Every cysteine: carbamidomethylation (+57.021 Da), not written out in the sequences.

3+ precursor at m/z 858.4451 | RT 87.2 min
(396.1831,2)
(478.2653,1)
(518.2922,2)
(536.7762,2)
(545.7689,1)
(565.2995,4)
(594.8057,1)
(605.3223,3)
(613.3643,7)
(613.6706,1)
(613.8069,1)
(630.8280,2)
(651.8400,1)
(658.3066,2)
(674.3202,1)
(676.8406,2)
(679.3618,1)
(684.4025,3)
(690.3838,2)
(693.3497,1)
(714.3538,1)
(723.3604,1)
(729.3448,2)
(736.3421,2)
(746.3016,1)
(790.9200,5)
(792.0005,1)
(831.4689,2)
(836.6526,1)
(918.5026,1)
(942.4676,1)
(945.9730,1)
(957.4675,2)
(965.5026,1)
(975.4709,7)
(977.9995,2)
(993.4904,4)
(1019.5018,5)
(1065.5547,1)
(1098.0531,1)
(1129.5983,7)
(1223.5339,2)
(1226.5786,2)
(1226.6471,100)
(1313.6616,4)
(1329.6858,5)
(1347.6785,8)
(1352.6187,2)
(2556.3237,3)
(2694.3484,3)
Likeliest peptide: LLSGFTADTSPLGSPPNSFAPLVER [good, 90%]
Error: -1.5 ppm; Intensity explained: 79%; Precursor neutral mass: 2572.313 Da; Residues whose order the peaks leave open: L1-F5, D8-S10, P11-G13, P16-N17, P21-R25
Annotated peaks: 613.3643 y5; 684.4025 y6; 831.4689 y7; 918.5026 y8; 1129.5983 y10; 565.2995 y10^2; 1226.6471 y11; 1313.6616 y12; 790.9200 y15^2; 942.4676 y18^2; 977.9995 y19^2; 518.2922 b5; 690.3838 b7; 993.4904 b10; 1347.6785 b14; 605.3223 y11-NH3^2; 676.8406 y13-H2O^2; 1019.5018 y20-H2O^2; 975.4709 b10-H2O; 1329.6858 b14-H2O; 396.1831 internal-SPPN

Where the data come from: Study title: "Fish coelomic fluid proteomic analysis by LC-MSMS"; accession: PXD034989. Protein cleavage by trypsin. The peptides were measured on timsTOF Pro.